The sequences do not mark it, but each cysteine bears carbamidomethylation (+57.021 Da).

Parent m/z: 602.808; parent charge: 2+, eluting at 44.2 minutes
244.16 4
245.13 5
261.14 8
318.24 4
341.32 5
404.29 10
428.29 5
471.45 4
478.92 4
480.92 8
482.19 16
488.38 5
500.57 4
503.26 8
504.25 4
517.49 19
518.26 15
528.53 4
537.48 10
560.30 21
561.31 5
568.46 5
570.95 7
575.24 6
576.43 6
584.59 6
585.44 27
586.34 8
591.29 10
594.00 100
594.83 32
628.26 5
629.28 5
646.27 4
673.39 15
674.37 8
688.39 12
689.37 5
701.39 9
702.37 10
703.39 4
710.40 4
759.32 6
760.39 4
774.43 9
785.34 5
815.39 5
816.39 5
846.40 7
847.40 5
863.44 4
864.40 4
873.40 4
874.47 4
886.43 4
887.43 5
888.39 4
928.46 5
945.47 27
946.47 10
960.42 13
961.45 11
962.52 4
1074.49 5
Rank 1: MLNSAIM(ox)SPPK
Estimated confidence: near certain
Calculated monoisotopic mass: 1203.5992 Da; Explained intensity: 30%; Cleavages seen: 5 of 10; Precursor neutral mass: 1203.601 Da
Fragment annotation: 244.16 y2+; 245.13 b2+; 480.92 y9++; 517.49 b5+; 537.48 y10++; 575.24 y5+; 594.00 prec-H2O++; 688.39 y6+; 689.37 y6+ isotope; 960.42 y9+

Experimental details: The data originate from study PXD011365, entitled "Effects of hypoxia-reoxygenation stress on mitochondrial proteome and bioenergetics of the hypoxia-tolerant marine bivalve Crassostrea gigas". The sample derives from Magallana gigas. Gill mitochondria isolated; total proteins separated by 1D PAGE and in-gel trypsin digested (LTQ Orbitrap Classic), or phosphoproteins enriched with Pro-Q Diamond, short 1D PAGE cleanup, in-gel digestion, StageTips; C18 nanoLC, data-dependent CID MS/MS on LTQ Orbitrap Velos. Conditions of this sample: material: gill mitochondria; extract: phosphoprotein-enriched mitochondrial proteins. Proteins were subjected to digestion with trypsin. The fragments were produced by CID. Fragment m/z values are accurate only to about 0.5.